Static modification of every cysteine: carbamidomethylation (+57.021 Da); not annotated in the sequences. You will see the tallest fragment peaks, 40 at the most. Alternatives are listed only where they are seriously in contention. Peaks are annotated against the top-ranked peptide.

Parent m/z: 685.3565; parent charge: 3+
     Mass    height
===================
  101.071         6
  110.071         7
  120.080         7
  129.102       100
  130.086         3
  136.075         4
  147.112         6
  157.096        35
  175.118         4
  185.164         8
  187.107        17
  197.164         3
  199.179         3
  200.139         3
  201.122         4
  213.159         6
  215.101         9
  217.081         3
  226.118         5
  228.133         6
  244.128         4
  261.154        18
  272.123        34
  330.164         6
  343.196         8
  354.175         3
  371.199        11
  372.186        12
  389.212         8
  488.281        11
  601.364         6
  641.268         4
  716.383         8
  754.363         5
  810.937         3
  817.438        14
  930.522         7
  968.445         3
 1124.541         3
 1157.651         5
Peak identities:
y1 +K: 147.112
y2 +N: 261.154
y3 +Q: 389.212
y4 +V: 488.281
y5 +I: 601.364
y7 +TD: 817.438
y8 +L: 930.522
y10 +NL: 1157.651
b2 +GV: 157.096
b3 +D: 272.123
b10: 1124.541
y1-NH3: 130.086
y3-NH3: 372.186
a2: 129.102
a3: 244.128
VL-CO internal: 185.164
VD-CO internal: 187.107
NL-CO internal: 200.139
VL internal: 213.159
VD internal: 215.101
TD internal: 217.081
NL internal: 228.133
LTD internal: 330.164
Imm-Q: 101.071
Imm-H: 110.071
Peptide: GVDVLEM[+15.9949]HNLLTDIVQNK
Confidence: very high, 99%
Close rivals: none
Mods: oxidation on M7
Elemental formula: C88H148N24O30S
Error: -1.8 ppm
Explained intensity: 82%
Backbone bonds with an ion: 10 of 17
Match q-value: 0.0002
Precursor neutral mass: 2053.048 Da

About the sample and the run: The digestion used trypsin. Run on Q Exactive HF, fragmented with HCD.